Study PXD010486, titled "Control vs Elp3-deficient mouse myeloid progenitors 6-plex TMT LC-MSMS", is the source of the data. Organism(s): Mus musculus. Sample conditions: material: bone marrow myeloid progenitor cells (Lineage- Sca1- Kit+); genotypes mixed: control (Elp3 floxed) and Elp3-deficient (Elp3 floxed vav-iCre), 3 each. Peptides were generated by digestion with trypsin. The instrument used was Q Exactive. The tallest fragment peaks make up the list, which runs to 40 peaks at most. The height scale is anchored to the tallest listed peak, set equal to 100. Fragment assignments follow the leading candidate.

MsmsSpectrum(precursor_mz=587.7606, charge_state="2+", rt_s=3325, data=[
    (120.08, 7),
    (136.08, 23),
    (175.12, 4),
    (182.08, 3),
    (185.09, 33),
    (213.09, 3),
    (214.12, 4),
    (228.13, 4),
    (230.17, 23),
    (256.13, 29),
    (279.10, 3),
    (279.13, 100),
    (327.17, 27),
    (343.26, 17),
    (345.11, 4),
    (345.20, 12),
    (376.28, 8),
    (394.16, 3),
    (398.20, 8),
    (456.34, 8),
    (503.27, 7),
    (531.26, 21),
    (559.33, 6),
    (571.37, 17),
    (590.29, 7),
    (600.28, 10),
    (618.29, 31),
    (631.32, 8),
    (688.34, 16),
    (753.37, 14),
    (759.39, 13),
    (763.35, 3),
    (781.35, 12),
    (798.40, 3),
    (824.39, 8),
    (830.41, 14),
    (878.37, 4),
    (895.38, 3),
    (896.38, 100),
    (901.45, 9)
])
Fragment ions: y_1 +Y (182.08), y_2 +P (279.13), y_3 +D (394.16), b_1 +[TMT6plex]-D (345.20), b_3 +GE (531.26), b_4 +S (618.29), b_5 +Y (781.35), b_6 +D (896.38), b_4-18 (600.28), b_5-18 (763.35), b_6-18 (878.37), a_3 (503.27), a_5 (753.37), internal DP-28 (185.09), internal DP (213.09), Imm-Y (136.08), tag ion (230.17)
Match: [TMT6plex]-DGESYDPY, probability 0.99
Monoisotopic mass: 1173.5029 Da; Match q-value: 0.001; Source protein: DNA replication licensing factor MCM3 (Mcm3, P25206); Location: 698-705; Peptide ends: one end was not made by the enzyme; Order not fixed by the main ion series: G2-E3